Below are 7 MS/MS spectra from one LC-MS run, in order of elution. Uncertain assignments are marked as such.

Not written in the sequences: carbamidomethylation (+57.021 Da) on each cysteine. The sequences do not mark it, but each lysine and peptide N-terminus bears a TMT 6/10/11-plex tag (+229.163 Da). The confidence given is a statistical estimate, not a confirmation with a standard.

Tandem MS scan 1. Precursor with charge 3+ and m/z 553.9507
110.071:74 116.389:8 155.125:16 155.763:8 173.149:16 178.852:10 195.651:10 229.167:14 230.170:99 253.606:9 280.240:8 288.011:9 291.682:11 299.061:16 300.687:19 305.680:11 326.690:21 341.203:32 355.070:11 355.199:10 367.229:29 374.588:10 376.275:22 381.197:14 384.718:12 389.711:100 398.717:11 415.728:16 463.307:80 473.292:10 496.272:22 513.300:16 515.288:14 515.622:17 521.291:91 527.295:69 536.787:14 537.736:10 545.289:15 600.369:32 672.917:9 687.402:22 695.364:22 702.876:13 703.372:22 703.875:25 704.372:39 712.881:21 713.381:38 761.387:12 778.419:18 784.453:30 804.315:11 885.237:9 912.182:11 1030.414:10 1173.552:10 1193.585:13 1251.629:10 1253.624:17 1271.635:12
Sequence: HERGS[Phospho]PSHSK
Match confidence: almost certain, 99%
Formula: C61[13C]8H113N20[15N]2O23P
Protein match: Mediator of RNA polymerase II transcription subunit 1 (MED1, Q15648)
Protein positions: 1443-1452
Fragment ions:
y1: 376.275
y2: 463.307
y3: 600.369
y3²⁺: 300.687
y4: 687.402
y5: 784.453
b1: 367.229
b2: 496.272
b3²⁺: 326.690
b4²⁺: 355.199
y3-H2O²⁺: 291.682
b5-H3PO4: 778.419
b5-H3PO4²⁺: 389.711
p-H3PO4³⁺: 521.291
immonium H: 110.071
tag ion: 230.170

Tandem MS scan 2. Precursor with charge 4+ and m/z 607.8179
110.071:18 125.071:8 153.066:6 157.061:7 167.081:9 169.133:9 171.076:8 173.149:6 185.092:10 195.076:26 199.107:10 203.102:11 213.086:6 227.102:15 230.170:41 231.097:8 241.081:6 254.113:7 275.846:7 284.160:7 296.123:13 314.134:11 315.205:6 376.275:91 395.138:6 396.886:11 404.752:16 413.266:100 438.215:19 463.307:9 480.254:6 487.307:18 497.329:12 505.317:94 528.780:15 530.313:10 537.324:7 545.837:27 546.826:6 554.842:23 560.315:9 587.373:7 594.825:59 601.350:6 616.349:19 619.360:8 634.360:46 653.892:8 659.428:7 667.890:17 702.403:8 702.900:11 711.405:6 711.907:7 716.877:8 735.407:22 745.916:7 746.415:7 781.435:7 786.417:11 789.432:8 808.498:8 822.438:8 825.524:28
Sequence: RSRLT[Phospho]PVSPESSSTEEK
Match confidence: highly likely, 95%
Formula: C93[13C]8H173N26[15N]2O38P
Protein match: Sequestosome-1 (SQSTM1, Q13501)
Protein positions: 265-281
Fragment ions:
y1: 376.275
y2: 505.317
y3: 634.360
y4: 735.407
y5: 822.438
b3²⁺: 315.205
b7²⁺: 560.315
b10²⁺: 716.877
y2-H2O: 487.307
y3-H2O: 616.349
b5-H3PO4: 825.524
b5-H3PO4²⁺: 413.266
b8-H3PO4²⁺: 554.842
b8-H2O²⁺: 594.825
b10-H3PO4²⁺: 667.890
b11-H3PO4²⁺: 711.405
SP-H2O internal: 167.081
SP internal: 185.092
PE-CO internal: 199.107
TE-CO internal: 203.102
TE-H2O internal: 213.086
PE internal: 227.102
TE internal: 231.097
PVS internal: 284.160
SPE-H2O internal: 296.123
SPE internal: 314.134
tag ion: 230.170
b11-H3PO4²⁺+i: 711.907

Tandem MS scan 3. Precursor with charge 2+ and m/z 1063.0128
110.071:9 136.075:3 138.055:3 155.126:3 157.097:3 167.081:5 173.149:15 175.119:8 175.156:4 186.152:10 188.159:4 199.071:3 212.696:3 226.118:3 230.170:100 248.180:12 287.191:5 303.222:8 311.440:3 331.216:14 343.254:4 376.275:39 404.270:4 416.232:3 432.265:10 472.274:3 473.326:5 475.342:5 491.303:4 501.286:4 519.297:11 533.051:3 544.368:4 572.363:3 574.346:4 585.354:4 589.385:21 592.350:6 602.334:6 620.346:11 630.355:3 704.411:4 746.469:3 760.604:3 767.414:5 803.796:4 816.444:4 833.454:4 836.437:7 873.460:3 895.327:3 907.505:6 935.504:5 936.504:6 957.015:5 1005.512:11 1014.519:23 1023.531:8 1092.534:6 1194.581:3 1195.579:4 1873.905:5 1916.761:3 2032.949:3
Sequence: TTSTFS[Phospho]VSGDEDNVK
Match confidence: almost certain, 98%
Formula: C81[13C]8H144N19[15N]2O36P
Protein match: Exophilin-5 (EXPH5, Q8NEV8)
Protein positions: 1231-1245
Fragment ions:
y1: 376.275
y2: 475.342
y3: 589.385
y4: 704.411
y5: 833.454
y7: 1005.512
y8: 1092.534
b1: 331.216
b2: 432.265
b3: 519.297
b4: 620.346
b5: 767.414
y3-NH3: 572.363
b3-H2O: 501.286
b4-H2O: 602.334
b6-H3PO4: 836.437
b7-H3PO4: 935.504
b10-H3PO4: 1194.581
a1: 303.222
a2: 404.270
a3: 491.303
a4: 592.350
tag ion: 230.170
b7-H3PO4+i: 936.504
b10-H3PO4+i: 1195.579

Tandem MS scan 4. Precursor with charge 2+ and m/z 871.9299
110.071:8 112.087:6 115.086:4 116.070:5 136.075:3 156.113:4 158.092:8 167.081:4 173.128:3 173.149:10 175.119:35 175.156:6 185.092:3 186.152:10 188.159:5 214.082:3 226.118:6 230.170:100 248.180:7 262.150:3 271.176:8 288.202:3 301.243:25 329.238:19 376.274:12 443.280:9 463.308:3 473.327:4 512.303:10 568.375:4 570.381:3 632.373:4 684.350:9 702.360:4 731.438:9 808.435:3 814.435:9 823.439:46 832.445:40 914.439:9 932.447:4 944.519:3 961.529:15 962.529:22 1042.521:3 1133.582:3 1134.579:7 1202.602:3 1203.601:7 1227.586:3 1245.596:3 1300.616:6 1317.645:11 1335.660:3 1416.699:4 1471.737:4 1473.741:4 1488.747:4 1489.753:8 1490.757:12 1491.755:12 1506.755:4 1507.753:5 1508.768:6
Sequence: VNS[Phospho]GDTEVGSSLLR
Match confidence: almost certain, 99%
Formula: C66[13C]4H121N19[15N]O29P
Protein match: E3 ubiquitin-protein ligase MYCBP2 (MYCBP2, O75592)
Protein positions: 3503-3516
Fragment ions:
y1: 175.119
y2: 288.202
y6: 632.373
y7: 731.438
y9: 961.529
y11: 1133.582
b1: 329.238
b2: 443.280
y1-NH3: 158.092
y2-NH3: 271.176
y12-H3PO4: 1202.602
b3-H3PO4: 512.303
b5-H3PO4: 684.350
b7-H3PO4: 914.439
a1: 301.243
immonium R-NH3: 112.087
tag ion: 230.170

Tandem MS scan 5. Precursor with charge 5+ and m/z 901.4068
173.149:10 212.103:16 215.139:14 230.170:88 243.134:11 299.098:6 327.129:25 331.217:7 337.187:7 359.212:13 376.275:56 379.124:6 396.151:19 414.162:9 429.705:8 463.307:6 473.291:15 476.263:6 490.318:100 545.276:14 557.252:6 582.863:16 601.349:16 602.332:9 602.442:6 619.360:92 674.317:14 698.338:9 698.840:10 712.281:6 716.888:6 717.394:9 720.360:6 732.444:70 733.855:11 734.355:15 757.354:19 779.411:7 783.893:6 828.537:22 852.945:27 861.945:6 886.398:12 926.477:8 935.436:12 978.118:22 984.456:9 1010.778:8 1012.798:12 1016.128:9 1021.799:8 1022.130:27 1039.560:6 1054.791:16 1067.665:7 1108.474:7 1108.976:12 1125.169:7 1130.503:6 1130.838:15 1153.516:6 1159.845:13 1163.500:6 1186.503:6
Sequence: EGEET[Phospho]EGS[Phospho]EEDDKENDKTEEMPNDSVLENK
Match confidence: less likely, 35%
Close rivals: EGEET[Phospho]EGSEEDDKENDKTEEMPNDS[Phospho]VLENK, less likely, 20%; EGEET[Phospho]EGSEEDDKENDKT[Phospho]EEMPNDSVLENK, less likely, 15%; EGEETEGS[Phospho]EEDDKENDKTEEMPNDS[Phospho]VLENK, less likely, 10%; something unlisted, less likely, 20%
Fragment ions for the first candidate:
y1: 376.275
y2: 490.318
y3: 619.360
y4: 732.444
b1: 359.212
b3: 545.276
b4: 674.317
y2-NH3: 473.291
y3-H2O: 601.349
y3-NH3: 602.332
b5-H3PO4: 757.354
b6-H3PO4: 886.398
a1: 331.217
PN internal: 212.103
LE-CO internal: 215.139
LE internal: 243.134
PND internal: 327.129
PNDS internal: 414.162
KTEE internal: 717.394
tag ion: 230.170

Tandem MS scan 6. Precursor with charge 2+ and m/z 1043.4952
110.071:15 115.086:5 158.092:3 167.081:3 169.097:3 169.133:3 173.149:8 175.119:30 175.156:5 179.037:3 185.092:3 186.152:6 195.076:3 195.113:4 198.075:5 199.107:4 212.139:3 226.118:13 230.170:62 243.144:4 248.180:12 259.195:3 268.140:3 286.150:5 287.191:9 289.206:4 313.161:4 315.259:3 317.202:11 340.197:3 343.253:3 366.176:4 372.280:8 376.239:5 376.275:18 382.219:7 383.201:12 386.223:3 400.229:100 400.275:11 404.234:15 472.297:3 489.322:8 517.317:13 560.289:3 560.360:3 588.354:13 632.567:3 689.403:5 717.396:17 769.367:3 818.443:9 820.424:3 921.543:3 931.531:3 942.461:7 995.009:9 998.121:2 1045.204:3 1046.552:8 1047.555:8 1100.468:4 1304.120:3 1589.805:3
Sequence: SSLAETLDS[Phospho]TGSLDPQR
Match confidence: about even, 45%
Close rivals: SSLAETLDSTGS[Phospho]LDPQR, less likely, 30%; SSLAETLDST[Phospho]GSLDPQR, less likely, 25%
Protein match: Solute carrier family 23 member 2 (SLC23A2, Q9UGH3)
Protein positions: 70-86
Fragment ions for the first candidate:
y1: 175.119
y3: 400.229
b1: 317.202
b2: 404.234
b3: 517.317
b4: 588.354
b5: 717.396
b6: 818.443
b7: 931.531
b8: 1046.552
y1-NH3: 158.092
y2-NH3: 286.150
y3-H2O: 382.219
y3-NH3: 383.201
y9-H3PO4: 942.461
b2-H2O: 386.223
a1: 289.206
a2: 376.239
a3: 489.322
a4: 560.360
a5: 689.403
PQ internal: 226.118
tag ion: 230.170
b8+i: 1047.555

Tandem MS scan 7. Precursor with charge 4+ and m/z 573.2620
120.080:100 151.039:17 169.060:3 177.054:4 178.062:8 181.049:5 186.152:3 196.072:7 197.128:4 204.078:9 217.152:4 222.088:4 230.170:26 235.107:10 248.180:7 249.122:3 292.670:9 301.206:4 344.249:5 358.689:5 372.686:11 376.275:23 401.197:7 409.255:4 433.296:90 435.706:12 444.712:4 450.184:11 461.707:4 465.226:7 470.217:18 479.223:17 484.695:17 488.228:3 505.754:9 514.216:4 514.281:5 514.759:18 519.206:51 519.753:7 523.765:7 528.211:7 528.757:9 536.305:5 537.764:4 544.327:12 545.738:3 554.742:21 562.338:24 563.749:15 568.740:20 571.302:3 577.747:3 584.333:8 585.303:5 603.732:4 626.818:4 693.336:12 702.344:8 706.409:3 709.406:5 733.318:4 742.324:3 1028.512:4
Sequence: RES[Phospho]CGS[Phospho]SVLTDFEGK
Match confidence: about even, 55%
Close rivals: RES[Phospho]CGSS[Phospho]VLTDFEGK, less likely, 30%; RES[Phospho]CGSSVLT[Phospho]DFEGK, less likely, 15%
Protein match: Zinc finger protein 185 (ZNF185, O15231)
Protein positions: 463-477
Fragment ions for the first candidate:
y1: 376.275
y2: 433.296
y2²⁺: 217.152
y3: 562.338
y4: 709.406
b5²⁺: 450.184
y3-H2O: 544.327
b3-H3PO4: 584.333
b3-H3PO4²⁺: 292.670
b4-H3PO4²⁺: 372.686
b5-H3PO4²⁺: 401.197
b6-H3PO4²⁺: 484.695
b7-H3PO4²⁺: 528.211
b8-H3PO4²⁺: 577.747
b11-H3PO4²⁺: 742.324
immonium F: 120.080
tag ion: 230.170

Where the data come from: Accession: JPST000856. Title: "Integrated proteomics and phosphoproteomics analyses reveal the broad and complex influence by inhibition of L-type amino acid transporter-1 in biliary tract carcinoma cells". Organism of origin: Homo sapiens. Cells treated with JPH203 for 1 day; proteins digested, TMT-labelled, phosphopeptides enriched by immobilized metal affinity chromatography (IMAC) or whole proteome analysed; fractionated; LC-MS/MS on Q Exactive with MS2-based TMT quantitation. Experimental condition: strain: HuCCT1; material: biliary tract cancer cells; extract: IMAC phosphopeptide enrichment. Proteolytic enzyme: trypsin. The instrument was Q Exactive.